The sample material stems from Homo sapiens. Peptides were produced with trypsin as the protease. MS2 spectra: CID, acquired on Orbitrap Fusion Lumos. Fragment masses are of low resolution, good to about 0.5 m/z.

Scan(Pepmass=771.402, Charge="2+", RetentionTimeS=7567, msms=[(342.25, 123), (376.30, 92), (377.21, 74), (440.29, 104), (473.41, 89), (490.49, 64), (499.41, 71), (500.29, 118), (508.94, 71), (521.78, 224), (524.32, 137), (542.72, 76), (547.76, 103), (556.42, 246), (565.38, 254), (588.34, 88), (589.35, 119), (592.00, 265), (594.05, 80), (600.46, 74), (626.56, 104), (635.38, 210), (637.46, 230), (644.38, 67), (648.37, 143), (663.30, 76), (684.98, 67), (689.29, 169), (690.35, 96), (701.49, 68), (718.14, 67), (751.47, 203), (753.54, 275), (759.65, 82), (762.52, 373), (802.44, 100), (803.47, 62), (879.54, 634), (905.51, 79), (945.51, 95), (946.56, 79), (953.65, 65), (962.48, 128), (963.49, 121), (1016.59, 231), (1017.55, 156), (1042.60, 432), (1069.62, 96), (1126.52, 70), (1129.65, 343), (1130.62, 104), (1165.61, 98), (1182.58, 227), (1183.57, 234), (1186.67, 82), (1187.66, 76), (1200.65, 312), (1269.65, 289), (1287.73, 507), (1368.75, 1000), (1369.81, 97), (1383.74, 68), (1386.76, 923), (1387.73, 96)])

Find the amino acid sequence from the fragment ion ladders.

Given a precursor m/z of 771.402 and a charge of 2+, the neutral mass equals 1540.789 Da.

Start at 19.018 (water plus a proton) and follow the y series from the C-terminus:
y? 342.25: +323.23 = possibly C(+57.02) + Y, or H + W
y? 500.29: +158.04 = possibly A + S, or G + T
y? 663.30: +163.01 = Y
y? 905.51: +242.21 = possibly E + L/I, or N + Q
y? 1165.61: +260.10 = possibly E + M, or F + L/I, or L/I + M(+15.99), or P + Y
Interval from the last y ion to the full peptide (MH+): 376.19 = F with the terminal +229.16

b ladder, read from the N-terminal end, beginning with a proton (1.007):
b2 524.32: +523.31 = possibly F + F, or F + M(+15.99), or M + Y, or M(+15.99) + M(+15.99), after taking off the terminal +229.16
b3 637.46: +113.14 = L/I
b4 751.47: +114.01 = N
b5 879.54: +128.07 = Q
b6 1042.60: +163.06 = Y
b7 1129.65: +87.05 = S
b8 1200.65: +71.00 = A
b9 1287.73: +87.08 = S
b10 1386.76: +99.03 = V
The last b ion falls 137.03 short of MH+ minus water, which corresponds to H

b 524.32 plus y 1165.61 differs from the neutral mass plus two protons by 147.13 = F

So the match is [+229.1629]-FFLNQYSASVH, and its mass works out to 1540.788 Da. The mass differences alone cannot distinguish L from I.

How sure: 0.99
Fragment matches: y3 at 342.25, y5 at 500.29, b2 at 524.32, b3 at 637.46, y6 at 663.30, b4 at 751.47, precursor-H2O++ at 762.52, b5 at 879.54, y8 at 905.51, b6 at 1042.60, b7 at 1129.65, b7 isotope at 1130.62, y10 at 1165.61, b8-H2O at 1182.58, b8-NH3 at 1183.57, b8 at 1200.65, b9-H2O at 1269.65, b9 at 1287.73, b10-H2O at 1368.75, b10-H2O isotope at 1369.81, b10 at 1386.76, b10 isotope at 1387.73